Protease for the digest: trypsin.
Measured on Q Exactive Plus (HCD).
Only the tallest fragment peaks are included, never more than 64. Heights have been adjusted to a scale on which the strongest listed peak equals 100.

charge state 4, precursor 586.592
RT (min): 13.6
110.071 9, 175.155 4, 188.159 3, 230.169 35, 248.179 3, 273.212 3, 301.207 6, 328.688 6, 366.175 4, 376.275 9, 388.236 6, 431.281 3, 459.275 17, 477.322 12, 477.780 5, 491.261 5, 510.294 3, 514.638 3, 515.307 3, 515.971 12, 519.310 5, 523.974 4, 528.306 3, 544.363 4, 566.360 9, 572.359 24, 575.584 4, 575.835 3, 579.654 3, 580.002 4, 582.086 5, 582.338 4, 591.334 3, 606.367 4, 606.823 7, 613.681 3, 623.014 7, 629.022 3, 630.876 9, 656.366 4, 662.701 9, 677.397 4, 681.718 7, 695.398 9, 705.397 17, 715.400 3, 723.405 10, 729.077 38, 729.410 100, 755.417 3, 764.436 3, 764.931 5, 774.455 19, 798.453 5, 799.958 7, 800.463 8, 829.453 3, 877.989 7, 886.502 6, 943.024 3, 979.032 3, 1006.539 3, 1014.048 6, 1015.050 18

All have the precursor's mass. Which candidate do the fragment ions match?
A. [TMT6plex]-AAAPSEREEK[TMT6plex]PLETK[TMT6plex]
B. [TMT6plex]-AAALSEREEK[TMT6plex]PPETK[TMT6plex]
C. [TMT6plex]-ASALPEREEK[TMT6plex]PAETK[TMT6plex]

C, which is [TMT6plex]-ASALPEREEK[TMT6plex]PAETK[TMT6plex]. b and y ion matches: 8 for A, 9 for B and 23 for C.

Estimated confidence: near certain
Labelled peaks: y1+ = 376.28; y2+ = 477.32; y3+ = 606.37; y4+ = 677.40; y5+ = 774.46; y6++ = 566.36; y7++ = 630.88; y8++ = 695.40; y9+++ = 515.97; y11++ = 886.50; y11+++ = 591.33; y12+++ = 629.02; y14+++ = 681.72; b1+ = 301.21; b2+ = 388.24; b3+ = 459.28; b4+ = 572.36; b6+ = 798.45; b7++ = 477.78; b9++ = 606.82; b10+++ = 523.97; b12+++ = 580.00; b13+++ = 623.01; y9-H2O++ = 764.44; y9-NH3++ = 764.93; y10-NH3++ = 829.45; y11-NH3++ = 877.99; a1+ = 273.21; a3+ = 431.28; a4+ = 544.36; prec-H2O++++ = 582.09; prec-NH3++++ = 582.34; tag ion = 230.17